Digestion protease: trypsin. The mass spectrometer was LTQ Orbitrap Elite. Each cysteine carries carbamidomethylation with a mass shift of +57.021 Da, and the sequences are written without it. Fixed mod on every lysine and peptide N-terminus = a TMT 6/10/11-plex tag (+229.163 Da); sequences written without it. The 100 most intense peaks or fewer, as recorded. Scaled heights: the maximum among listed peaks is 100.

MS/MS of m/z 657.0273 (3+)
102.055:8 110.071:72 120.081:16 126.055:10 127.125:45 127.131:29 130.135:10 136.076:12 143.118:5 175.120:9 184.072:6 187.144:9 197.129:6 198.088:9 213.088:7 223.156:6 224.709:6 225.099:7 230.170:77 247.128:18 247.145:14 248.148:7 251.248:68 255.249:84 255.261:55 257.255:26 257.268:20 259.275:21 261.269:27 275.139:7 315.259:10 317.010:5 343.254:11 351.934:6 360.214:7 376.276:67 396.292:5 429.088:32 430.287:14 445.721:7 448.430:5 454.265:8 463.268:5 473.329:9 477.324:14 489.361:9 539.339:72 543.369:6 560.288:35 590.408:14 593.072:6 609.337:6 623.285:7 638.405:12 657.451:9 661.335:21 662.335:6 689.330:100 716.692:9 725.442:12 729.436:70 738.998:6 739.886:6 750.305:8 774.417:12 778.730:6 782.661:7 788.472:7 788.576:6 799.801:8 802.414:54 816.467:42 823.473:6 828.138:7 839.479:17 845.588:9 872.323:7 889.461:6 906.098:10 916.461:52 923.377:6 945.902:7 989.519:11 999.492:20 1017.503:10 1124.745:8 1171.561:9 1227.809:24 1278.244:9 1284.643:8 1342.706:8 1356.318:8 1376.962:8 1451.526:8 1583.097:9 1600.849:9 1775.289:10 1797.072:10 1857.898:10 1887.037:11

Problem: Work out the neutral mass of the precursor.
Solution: 1968.060 Da, from (m/z − 1.00728) × 3.

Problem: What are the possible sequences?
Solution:
- TNDEINTINSVYK (99%)

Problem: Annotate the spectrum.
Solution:
* 376.276 = y1
* 539.339 = y2
* 638.405 = y3
* 725.442 = y4
* 839.479 = y5
* 560.288 = b3
* 689.330 = b4
* 802.414 = b5
* 916.461 = b6
* 1017.503 = b7
* 999.492 = b7-H2O
* 661.335 = a4
* 774.417 = a5
* 102.055 = immonium E
* 136.076 = immonium Y
* 230.170 = intact tag
* 127.125 = reporter
* 127.131 = reporter
* 130.135 = reporter
* 662.335 = a4 13C